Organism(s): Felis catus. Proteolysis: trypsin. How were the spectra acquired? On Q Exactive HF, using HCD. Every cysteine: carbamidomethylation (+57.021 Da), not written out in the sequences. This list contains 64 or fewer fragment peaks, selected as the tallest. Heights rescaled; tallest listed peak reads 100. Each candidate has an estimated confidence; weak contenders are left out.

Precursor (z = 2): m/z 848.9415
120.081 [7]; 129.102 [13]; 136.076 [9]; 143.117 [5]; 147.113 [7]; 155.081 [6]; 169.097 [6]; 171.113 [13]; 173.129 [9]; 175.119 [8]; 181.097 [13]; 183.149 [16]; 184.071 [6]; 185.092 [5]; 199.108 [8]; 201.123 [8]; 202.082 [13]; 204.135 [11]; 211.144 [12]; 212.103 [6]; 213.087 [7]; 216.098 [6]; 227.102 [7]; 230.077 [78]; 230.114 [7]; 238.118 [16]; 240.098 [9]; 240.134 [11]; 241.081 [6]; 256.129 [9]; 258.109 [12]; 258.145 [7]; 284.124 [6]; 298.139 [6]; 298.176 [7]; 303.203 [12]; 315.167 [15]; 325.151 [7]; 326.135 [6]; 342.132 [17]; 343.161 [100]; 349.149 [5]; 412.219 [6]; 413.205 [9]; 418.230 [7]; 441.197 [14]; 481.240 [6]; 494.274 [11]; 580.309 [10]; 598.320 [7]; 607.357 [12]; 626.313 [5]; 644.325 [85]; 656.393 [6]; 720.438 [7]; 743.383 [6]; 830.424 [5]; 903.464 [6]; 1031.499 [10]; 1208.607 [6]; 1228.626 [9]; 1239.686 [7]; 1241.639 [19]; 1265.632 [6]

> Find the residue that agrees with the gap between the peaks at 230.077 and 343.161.
The distance between the peaks is 113.084, which fits the residue mass of leucine or isoleucine (L/I), 113.084.

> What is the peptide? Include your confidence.
NDILPLSNSVPEDVGK (confidence 99%)

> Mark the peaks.
129.10 is y1-H2O; 147.11 is y1; 173.13 is int LS-CO; 183.15 is int LP-CO; 199.11 is int PE-CO; 201.12 is int LS; 202.08 is a2; 204.14 is y2; 211.14 is int LP; 227.10 is int PE; 230.08 is b2; 298.18 is int PLS; 303.20 is y3; 315.17 is a3; 325.15 is b3-H2O; 326.14 is b3-NH3; 342.13 is int PED; 343.16 is b3; 412.22 is int PLSN; 413.21 is int SVPE; 418.23 is y4; 441.20 is int VPED; 598.32 is int PLSNSV; 626.31 is y6-H2O; 644.33 is y6; 830.42 is y8; 1031.50 is y10; 1241.64 is y12

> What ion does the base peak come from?
It is b3 at m/z 343.161: the first 3 residues (NDI), charge 1+.

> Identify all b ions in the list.
b2 and b3.